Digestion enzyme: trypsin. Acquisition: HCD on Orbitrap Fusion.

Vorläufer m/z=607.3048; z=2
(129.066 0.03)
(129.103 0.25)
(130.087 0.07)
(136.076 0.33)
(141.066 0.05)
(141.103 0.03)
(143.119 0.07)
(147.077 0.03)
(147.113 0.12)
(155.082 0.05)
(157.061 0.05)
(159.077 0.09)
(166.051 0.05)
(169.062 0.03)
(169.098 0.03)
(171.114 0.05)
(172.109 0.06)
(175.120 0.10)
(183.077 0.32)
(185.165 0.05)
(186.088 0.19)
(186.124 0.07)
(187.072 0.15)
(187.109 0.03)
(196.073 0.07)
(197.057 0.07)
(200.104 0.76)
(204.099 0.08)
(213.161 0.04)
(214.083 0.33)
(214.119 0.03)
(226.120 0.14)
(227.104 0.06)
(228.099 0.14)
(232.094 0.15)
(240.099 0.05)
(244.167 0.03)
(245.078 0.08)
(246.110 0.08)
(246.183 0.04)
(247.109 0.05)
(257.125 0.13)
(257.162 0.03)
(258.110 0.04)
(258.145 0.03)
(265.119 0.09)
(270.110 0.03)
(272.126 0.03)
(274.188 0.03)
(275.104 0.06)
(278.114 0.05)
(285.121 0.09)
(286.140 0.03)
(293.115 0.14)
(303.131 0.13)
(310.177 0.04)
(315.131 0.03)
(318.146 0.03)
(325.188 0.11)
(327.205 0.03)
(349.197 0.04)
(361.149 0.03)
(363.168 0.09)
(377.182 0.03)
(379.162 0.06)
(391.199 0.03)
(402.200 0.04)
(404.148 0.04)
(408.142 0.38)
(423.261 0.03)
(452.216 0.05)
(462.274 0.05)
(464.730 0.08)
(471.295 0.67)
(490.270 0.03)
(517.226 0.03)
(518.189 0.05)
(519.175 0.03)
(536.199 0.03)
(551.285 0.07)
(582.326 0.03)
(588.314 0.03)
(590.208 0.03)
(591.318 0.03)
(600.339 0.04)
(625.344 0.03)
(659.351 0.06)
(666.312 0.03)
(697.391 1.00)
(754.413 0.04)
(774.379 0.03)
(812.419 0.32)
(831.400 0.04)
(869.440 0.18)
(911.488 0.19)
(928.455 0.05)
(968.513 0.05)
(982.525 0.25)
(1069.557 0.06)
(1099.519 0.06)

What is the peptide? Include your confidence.
(+57.02)-SSAVDPEPQVK
Match confidence: 0.85

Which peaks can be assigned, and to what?
129.103: y1-H2O
130.087: y1-NH3
147.113: y1
204.099: a2
214.083: b2-H2O
232.094: b2
246.183: y2
258.145: internal-SAV
285.121: b3-H2O
286.140: internal-AVD
303.131: b3
325.188: internal-PQV
349.197: y6^2
402.200: b4
452.216: internal-PEPQ
471.295: y4
517.226: b5
551.285: internal-PEPQV
582.326: y5-H2O
600.339: y5
697.391: y6
812.419: y7
911.488: y8
982.525: y9
1069.557: y10

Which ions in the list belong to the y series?
y1, y2, y4, y5, y6, y7, y8, y9 and y10.

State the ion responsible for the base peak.
m/z 697.391 is y6: the last 6 residues (PEPQVK), charge 1+.